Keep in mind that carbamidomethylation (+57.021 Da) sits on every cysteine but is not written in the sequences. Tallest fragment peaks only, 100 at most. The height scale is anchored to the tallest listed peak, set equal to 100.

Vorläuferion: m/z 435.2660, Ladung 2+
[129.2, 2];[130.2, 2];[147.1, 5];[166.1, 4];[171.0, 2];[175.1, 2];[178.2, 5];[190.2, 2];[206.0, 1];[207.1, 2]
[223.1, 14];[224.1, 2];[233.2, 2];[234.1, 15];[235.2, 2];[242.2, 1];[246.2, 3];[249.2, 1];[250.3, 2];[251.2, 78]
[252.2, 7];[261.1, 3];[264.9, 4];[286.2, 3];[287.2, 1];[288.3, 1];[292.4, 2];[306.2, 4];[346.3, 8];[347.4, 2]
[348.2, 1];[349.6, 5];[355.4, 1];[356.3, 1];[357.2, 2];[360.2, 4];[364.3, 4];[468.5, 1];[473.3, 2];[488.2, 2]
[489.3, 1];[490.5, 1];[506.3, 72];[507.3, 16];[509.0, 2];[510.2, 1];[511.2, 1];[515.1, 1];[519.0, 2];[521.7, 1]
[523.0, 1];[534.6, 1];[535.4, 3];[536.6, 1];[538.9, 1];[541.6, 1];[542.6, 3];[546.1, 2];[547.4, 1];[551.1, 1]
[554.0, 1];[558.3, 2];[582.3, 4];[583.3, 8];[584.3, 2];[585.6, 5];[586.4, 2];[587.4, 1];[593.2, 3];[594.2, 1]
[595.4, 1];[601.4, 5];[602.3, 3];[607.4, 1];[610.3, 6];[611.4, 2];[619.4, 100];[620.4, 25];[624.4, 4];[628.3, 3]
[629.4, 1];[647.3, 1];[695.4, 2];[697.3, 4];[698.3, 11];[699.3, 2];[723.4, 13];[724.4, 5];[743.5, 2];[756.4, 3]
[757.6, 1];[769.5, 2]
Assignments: 619.4 y5, 251.2 b2, 506.3 y4, 620.4 y5 iso1, 507.3 y4 iso1, 234.1 b2-NH3, 223.1 a2, 723.4 b6, 346.3 b3-H2O, 601.4 y5-H2O, 147.1 y1, 724.4 b6 iso1, 364.3 b3, 624.4 b5, 756.4 y6, 246.2 y2, 130.2 y1-NH3, 757.6 y6 iso1
What it could be:
1. LHIPYVK [very strong, 99%]
Theoretical neutral mass: 868.5171 Da; Precursor mass error: +0.4 ppm; Share of listed intensity explained: 68%; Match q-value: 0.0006; Order taken from the database: P4-Y5

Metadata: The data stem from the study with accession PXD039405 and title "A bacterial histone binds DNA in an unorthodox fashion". The sample: organism: Bdellovibrio bacteriovorus; material: cells; extract: sucrose gradient top fraction (soluble cytosolic proteins); method: LTQ Orbitrap Velos, CID, 120 min stepped gradient. Digestion was done with trypsin. Fragmented using CID. Fragments were measured at unit resolution, so match them within 0.5 m/z.